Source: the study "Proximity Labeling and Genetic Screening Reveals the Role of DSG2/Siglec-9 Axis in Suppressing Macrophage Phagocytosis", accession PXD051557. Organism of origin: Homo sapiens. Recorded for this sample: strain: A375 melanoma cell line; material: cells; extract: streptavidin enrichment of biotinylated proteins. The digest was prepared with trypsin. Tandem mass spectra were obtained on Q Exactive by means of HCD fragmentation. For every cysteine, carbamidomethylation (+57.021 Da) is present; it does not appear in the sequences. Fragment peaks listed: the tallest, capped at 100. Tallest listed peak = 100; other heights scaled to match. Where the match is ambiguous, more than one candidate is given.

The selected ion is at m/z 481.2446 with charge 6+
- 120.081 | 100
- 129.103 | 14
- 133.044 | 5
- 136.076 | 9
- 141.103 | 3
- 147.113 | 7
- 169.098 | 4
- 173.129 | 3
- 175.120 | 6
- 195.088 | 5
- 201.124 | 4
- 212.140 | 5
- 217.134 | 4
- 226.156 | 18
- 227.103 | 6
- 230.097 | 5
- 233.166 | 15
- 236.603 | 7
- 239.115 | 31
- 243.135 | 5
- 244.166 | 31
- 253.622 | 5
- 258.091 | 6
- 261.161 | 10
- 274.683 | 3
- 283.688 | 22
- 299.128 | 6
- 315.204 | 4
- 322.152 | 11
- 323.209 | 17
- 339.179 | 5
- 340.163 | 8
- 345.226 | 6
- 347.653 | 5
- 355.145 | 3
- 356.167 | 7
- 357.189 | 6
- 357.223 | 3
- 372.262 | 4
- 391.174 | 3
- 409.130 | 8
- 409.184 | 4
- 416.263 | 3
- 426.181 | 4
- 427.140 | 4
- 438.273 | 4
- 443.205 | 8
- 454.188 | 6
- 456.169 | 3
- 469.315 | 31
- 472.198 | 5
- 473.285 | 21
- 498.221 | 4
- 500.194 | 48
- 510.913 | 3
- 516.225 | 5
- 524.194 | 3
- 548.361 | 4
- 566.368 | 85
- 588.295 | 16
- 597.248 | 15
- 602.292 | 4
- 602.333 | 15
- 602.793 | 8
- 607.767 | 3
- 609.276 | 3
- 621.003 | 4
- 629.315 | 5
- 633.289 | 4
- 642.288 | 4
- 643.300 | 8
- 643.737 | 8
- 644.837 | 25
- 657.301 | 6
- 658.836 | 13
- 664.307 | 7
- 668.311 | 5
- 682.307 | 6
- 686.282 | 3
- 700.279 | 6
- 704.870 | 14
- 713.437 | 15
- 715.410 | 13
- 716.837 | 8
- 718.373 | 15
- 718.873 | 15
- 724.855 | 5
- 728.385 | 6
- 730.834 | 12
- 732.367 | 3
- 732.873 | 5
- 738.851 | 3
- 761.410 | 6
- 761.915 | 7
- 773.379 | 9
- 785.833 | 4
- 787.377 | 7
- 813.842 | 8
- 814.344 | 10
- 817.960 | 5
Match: THTCPPCPAPELLGGPSVFLFPPKPK with a potassium ion in place of a proton (+37.956 Da) (unlocalised)
Match probability: 0.90
Precursor neutral mass: 2881.424 Da
Explained peaks: [(120.081, "imm(F)"), (129.103, "y1-18"), (133.044, "imm(C(cam))"), (141.103, "int. PA-28"), (147.113, "y1"), (169.098, "int. PA"), (226.156, "y2-18"), (230.097, "int. CP-28"), (233.166, "int. FL-28"), (239.115, "b2"), (244.166, "y2"), (258.091, "int. CP"), (261.161, "int. FL"), (283.688, "y5^2"), (299.128, "b5^2"), (322.152, "b3-18"), (323.209, "int. PPK"), (340.163, "b3"), (347.653, "b6^2"), (355.145, "int. CPP"), (357.223, "y6^2"), (372.262, "y3"), (426.181, "int. PCPA"), (469.315, "y4"), (472.198, "a4"), (500.194, "b4"), (566.368, "y5"), (597.248, "b5"), (621.003, "y17^3"), (643.737, "b11^2"), (700.279, "b12^2"), (713.437, "y6"), (813.842, "b15^2"), (814.344, "b15^2 M+1")]